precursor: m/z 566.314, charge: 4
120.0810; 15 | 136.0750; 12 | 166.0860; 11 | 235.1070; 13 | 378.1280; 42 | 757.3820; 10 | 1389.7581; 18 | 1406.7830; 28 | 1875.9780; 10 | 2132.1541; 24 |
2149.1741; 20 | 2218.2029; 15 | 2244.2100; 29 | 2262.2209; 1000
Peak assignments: immonium F at 120.0810, b7 at 757.3820, y12-NH3 at 1389.7581, y12 at 1406.7830, b17 at 1875.9780, y19-NH3 at 2132.1541, y19 at 2149.1741, precursor at 2262.2209
Assignment: [+42.0106]-AGSRLETVGSIFSRTRDLVR (prob. 0.60); another sequence or form (prob. 0.40)
Observed mass: 2261.227 Da

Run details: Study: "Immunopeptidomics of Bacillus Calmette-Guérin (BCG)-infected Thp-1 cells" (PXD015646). PMA-differentiated THP-1 cells infected with BCG-GFP; lysis, immunoprecipitation with W6/32 (HLA class I), acid elution, RP-HPLC cleanup into two pooled fractions (odd/even); nanoLC-MS/MS on Orbitrap Fusion Lumos, HCD, searched with no enzyme specificity. The sample: organism: Homo sapiens infected with Mycobacterium bovis BCG; strain: THP-1; material: macrophage-like cells (PMA-differentiated); treatment: infection with BCG-GFP; extract: HLA class I-bound peptides (W6/32 immunoprecipitation); fraction: pooled even HPLC fractions. Keep in mind that nobody digested this sample with a protease before measuring it. Analysis was carried out on Orbitrap Fusion Lumos.